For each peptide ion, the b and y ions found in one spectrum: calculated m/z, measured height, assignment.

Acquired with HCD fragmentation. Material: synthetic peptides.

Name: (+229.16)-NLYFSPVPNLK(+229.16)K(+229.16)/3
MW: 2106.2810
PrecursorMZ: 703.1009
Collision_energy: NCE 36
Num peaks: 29
344.21 26 b1
367.27 2 y2++
376.28 15 y1
423.81 5 y3++
457.30 32 b2
480.83 1 y4++
529.36 100 y5++
578.89 2 y6++
620.36 40 b3
627.42 20 y7++
670.94 16 y8++
733.53 10 y2
744.47 11 y9++
767.43 29 b4
826.00 11 y10++
846.62 6 y3
854.46 49 b5
866.51 5 b11++
882.54 6 y11++
951.51 2 b6
960.66 7 y4
1050.58 24 b7
1057.71 66 y5
1156.78 4 y6
1253.83 12 y7
1261.68 2 b9
1340.87 6 y8
1374.76 1 b10
1487.94 3 y9

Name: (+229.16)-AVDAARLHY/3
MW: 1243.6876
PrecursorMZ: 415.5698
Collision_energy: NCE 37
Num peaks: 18
182.08 19 y1
301.21 33 b1
319.14 11 y2
365.70 2 y6++
400.28 24 b2
407.24 100 b6++
432.22 2 y3
463.78 7 b7++
515.30 75 b3
532.31 8 b8++
586.34 24 b4
588.33 3 y4
657.38 22 b5
659.36 10 y5
730.40 8 y6
845.43 10 y7
926.56 3 b7
944.49 3 y8

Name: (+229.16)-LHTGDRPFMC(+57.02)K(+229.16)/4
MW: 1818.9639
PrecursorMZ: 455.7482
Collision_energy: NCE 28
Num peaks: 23
240.66 51 b2++
268.66 5 y2++
291.18 15 b3++
319.69 2 b4++
343.25 41 b1
376.28 40 y1
377.21 3 b5++
385.22 5 b8+++
428.90 3 b9+++
447.56 9 y9+++
480.31 45 b2
482.24 6 b10+++
493.25 5 y10+++
534.29 16 y6++
536.31 50 y2
577.32 27 b8++
591.80 21 y7++
620.31 100 y8++
642.84 10 b9++
667.35 8 y3
670.84 91 y9++
722.85 3 b10++
911.47 3 y5

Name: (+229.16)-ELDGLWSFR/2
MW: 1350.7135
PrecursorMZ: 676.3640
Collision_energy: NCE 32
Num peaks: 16
175.12 36 y1
322.19 6 y2
359.21 29 b1
409.22 6 y3
472.30 9 b2
587.32 94 b3
595.30 5 y4
644.35 12 b4
708.38 2 y5
757.43 46 b5
765.40 100 y6
880.43 13 y7
943.51 21 b6
993.52 22 y8
1030.54 19 b7
1177.61 9 b8

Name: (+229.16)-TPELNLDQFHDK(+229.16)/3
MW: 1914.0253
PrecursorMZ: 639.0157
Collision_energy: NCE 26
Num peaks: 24
314.68 85 y3++
331.22 35 b1
376.28 34 y1
388.22 31 y4++
452.25 40 y5++
491.30 71 y2
509.76 18 y6++
557.31 25 b3
566.30 13 y7++
623.32 6 y8++
628.36 100 y3
670.40 24 b4
679.87 10 y9++
712.87 33 b10++
770.39 28 b11++
775.43 33 y4
784.44 46 b5
792.91 60 y11++
897.52 15 b6
903.49 9 y5
1012.55 60 b7
1018.52 13 y6
1140.61 32 b8
1287.68 29 b9

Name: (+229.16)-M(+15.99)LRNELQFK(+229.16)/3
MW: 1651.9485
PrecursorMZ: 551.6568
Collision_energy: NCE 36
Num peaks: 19
262.18 4 y2++
323.70 5 b3++
326.21 4 y3++
376.28 57 y1
377.21 5 b1
380.72 3 b4++
445.24 15 b5++
490.29 5 b2
501.78 4 b6++
523.34 100 y2
565.81 7 b7++
582.34 23 y7++
638.88 38 y8++
651.40 74 y3
764.49 37 y4
893.53 11 y5
1002.56 2 b6
1007.57 13 y6
1130.62 2 b7

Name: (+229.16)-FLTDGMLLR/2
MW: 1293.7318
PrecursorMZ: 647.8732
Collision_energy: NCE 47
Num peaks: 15
175.12 100 y1
288.20 10 y2
377.24 49 b1
401.29 5 y3
490.32 24 b2
532.33 3 y4
589.35 89 y5
591.37 11 b3
704.38 6 y6
706.40 50 b4
763.42 81 b5
805.42 6 y7
894.46 20 b6
918.51 7 y8
1007.54 2 b7

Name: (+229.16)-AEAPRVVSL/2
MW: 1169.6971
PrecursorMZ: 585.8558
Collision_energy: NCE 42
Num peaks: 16
132.10 12 y1
219.13 34 y2
301.21 25 b1
318.20 1 y3
377.72 71 b5++
427.26 12 b6++
430.25 55 b2
476.79 12 b7++
501.29 100 b3
520.31 13 b8++
573.37 2 y5
598.34 4 b4
670.42 15 y6
741.46 26 y7
853.51 1 b6
870.50 9 y8

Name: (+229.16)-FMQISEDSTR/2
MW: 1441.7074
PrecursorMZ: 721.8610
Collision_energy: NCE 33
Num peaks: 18
175.12 34 y1
276.17 5 y2
363.20 100 y3
377.24 36 b1
478.23 22 y4
508.28 23 b2
607.27 2 y5
636.34 45 b3
694.30 20 y6
749.42 34 b4
807.38 15 y7
836.45 14 b5
935.44 19 y8
965.50 17 b6
1066.48 40 y9
1080.52 71 b7
1167.56 10 b8
1268.60 12 b9

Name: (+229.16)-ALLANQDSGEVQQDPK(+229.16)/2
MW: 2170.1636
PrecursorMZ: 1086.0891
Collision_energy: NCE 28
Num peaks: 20
301.21 4 b1
376.28 2 y1
414.29 6 b2
473.33 100 y2
527.38 8 b3
588.36 4 y3
598.41 6 b4
712.46 3 b5
716.41 2 y4
840.51 3 b6
844.47 3 y5
943.54 2 y6
955.54 8 b7
1042.57 2 b8
1129.61 1 y8
1216.64 4 y9
1228.64 2 b10
1327.71 2 b11
1455.76 1 b12
1698.85 8 b14

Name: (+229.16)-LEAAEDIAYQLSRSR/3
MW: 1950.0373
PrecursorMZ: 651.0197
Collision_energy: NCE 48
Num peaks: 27
175.12 40 y1
209.63 1 y3++
253.15 2 y4++
262.15 25 y2
309.69 5 y5++
343.25 42 b1
373.72 5 y6++
418.25 2 y3
455.25 7 y7++
472.30 71 b2
490.77 8 y8++
505.28 5 y4
543.33 77 b3
547.31 19 y9++
604.82 3 y10++
614.37 58 b4
618.37 5 y5
740.38 3 y13++
743.41 23 b5
746.43 4 y6
804.90 1 y14++
858.44 100 b6
909.49 3 y7
971.52 7 b7
980.53 3 y8
1042.56 5 b8
1093.61 1 y9